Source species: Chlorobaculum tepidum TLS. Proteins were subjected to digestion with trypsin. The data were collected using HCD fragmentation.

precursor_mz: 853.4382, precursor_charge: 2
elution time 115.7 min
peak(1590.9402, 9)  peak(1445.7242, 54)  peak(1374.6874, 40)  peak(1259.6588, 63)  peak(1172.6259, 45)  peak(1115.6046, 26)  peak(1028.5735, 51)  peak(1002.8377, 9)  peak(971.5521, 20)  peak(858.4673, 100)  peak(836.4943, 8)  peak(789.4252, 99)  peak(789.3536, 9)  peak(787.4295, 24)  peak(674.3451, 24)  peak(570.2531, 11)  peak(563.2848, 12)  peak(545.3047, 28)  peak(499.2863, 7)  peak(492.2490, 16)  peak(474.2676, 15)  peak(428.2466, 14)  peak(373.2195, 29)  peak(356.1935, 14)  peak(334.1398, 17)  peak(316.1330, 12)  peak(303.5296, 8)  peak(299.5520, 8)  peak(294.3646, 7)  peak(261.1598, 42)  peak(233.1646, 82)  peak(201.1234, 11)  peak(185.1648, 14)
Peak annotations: 373.22 y3 +PTR, 474.27 y4 +T, 545.30 y5 +A, 674.35 y6 +E, 787.43 y7 +L, 858.47 y8 +A, 971.55 y9 +I, 1028.57 y10 +G, 1115.60 y11 +S, 1172.63 y12 +G, 1259.66 y13 +S, 1374.69 y14 +D, 1445.72 y15 +A, 261.16 b2 +LF, 356.19 y3-NH3, 233.16 a2, 334.14 internal FAD
Proposed peptide: LFADSGSGIALEATPTR (99%)
PTMs: none | Theoretical neutral mass: 1704.8683 Da | Precursor mass error: -3.8 ppm | Cleavages seen: 13 of 16 | Protein match: RecBCD enzyme subunit RecD (recD, Q8KDI0) | Species: Chlorobaculum tepidum